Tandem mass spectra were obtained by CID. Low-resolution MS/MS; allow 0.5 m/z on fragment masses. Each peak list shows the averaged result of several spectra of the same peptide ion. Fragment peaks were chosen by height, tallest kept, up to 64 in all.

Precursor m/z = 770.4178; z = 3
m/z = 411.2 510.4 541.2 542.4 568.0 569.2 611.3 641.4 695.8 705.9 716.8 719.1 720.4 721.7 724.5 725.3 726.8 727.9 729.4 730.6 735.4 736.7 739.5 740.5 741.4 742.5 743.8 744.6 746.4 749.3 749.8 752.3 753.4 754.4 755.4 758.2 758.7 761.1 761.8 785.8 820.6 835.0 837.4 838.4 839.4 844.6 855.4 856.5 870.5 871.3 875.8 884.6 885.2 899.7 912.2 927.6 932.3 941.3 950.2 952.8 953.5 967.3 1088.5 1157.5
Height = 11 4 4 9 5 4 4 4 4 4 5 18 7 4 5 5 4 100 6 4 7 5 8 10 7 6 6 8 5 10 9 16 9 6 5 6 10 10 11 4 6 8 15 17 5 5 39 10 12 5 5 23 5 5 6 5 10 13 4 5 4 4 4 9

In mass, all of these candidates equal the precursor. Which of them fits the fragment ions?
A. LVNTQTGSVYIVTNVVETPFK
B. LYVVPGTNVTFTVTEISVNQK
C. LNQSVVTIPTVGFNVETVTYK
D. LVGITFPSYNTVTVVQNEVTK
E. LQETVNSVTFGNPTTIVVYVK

C
Matched fragment ions of the b and y series: 3 for A, 3 for B, 15 for C, 0 for D and 4 for E.

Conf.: 99%
Peak labels: 727.9 -> y13^2, 855.4 -> b8, 884.6 -> y16^2, 719.1 -> y13-H2O^2, 838.4 -> b8-NH3, 837.4 -> b8-H2O, 411.2 -> y3, 856.5 -> b8 13C, 740.5 -> y6, 1157.5 -> y10, 542.4 -> b5, 835.0 -> y15^2, 611.3 -> y5, 953.5 -> y8, 641.4 -> b6, 510.4 -> y4